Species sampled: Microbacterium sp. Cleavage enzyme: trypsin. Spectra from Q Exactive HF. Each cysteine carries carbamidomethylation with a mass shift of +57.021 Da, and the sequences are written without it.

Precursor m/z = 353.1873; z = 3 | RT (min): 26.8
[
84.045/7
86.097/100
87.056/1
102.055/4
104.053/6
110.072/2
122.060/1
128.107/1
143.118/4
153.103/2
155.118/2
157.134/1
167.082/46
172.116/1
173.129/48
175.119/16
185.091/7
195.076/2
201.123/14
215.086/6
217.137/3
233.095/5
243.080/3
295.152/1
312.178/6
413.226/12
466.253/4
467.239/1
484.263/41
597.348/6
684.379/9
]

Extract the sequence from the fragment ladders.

Precursor m/z = 353.1873, charge = 3+, neutral mass = 1056.540 Da.

y ions, from the C-terminus, starting at water plus a proton (19.018):
y1 175.119: +156.101 = R
y2 312.178: +137.059 = H
y3 413.226: +101.048 = T
y4 484.263: +71.037 = A
y5 597.348: +113.085 = L/I
y6 684.379: +87.031 = S
From the final y ion to the full peptide (MH+): 373.17 = a gap of unknown composition

Together the steps give <gap 373.17>SLATHR, with each open stretch written as its mass. Read L as L or I.

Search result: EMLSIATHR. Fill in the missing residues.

373.17 Da is EML, whose residues add up to 373.167.
Its calculated mass is 1056.539 Da, and the precursor gives 1056.540.

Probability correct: 99%
Explained peaks:
84.05,immonium E-H2O
86.10,immonium L/I
102.06,a1+
104.05,immonium M
110.07,immonium H
173.13,int LS-CO
175.12,y1+
201.12,int LS
233.10,a2+
243.08,b2-H2O+
295.15,y2-NH3+
312.18,y2+
413.23,y3+
466.25,y4-H2O+
467.24,y4-NH3+
484.26,y4+
597.35,y5+
684.38,y6+